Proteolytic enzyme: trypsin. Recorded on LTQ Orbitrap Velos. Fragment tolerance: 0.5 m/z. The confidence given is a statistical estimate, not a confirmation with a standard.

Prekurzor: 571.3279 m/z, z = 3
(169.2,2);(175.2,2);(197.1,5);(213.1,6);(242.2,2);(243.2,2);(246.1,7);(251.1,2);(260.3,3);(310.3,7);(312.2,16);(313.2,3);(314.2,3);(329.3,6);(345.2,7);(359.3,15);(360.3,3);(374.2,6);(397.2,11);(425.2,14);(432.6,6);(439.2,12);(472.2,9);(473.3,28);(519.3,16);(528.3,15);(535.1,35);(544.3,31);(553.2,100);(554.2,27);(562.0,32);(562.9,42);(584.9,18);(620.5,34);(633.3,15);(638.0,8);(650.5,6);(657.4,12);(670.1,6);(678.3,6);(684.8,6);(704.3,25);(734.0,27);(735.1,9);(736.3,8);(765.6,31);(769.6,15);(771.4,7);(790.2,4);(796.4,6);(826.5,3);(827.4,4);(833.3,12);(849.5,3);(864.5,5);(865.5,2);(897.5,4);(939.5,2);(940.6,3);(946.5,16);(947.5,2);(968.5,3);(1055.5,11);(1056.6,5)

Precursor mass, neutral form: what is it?
1710.962 Da, the result of (m/z minus 1.00728) times 3.

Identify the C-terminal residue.
R = arginine.

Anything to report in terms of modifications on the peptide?
No, there is none to report.

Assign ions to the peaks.
175.2 y1; 246.1 y2; 329.3 y6^2+; 345.2 y3; 473.3 y4; 519.3 b11-18^2+; 544.3 y5; 584.9 b12^2+; 620.5 b13^2+; 650.5 y13^2+; 657.4 y6; 734.0 b15^2+; 769.6 b16^2+; 771.4 y15^2+; 897.5 b9; 1055.5 b11; 1056.6 b11 M+1

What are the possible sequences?
AVELVAGKESAIAQVAR
Reliability: 99%

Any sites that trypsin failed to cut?
1 (after K8).